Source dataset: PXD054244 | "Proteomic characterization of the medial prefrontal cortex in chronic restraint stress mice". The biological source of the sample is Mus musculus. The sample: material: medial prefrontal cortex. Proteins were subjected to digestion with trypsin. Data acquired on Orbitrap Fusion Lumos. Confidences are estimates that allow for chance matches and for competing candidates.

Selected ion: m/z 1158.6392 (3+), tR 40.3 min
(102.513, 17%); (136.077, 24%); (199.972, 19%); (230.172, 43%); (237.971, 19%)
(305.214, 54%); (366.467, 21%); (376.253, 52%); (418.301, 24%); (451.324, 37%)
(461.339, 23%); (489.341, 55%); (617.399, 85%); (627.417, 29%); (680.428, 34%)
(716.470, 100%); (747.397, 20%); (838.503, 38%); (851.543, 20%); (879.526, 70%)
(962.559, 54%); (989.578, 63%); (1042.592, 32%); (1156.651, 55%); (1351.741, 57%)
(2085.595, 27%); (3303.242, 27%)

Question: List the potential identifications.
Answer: [+304.2071]-AIQVYYNPDQPPK[+304.2071]PGMIDSATQK[+304.2071] (confidence 0.99)

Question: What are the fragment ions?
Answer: {"136.077": "immonium Y", "376.253": "b1", "451.324": "y1", "461.339": "a2", "489.341": "b2", "617.399": "b3", "627.417": "internal PPK[+304.2071]", "680.428": "y3", "716.470": "b4", "838.503": "y5", "851.543": "a5", "879.526": "b5", "989.578": "y13++", "1042.592": "b6", "1156.651": "b7", "1351.741": "y10"}

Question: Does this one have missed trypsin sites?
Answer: No site was missed.

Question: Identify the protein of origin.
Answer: Fibrinogen gamma chain (Fgg, Q8VCM7), residues 88 to 110.

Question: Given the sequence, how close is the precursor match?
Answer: The computed m/z is 1158.6355; the error is therefore +3.2 ppm.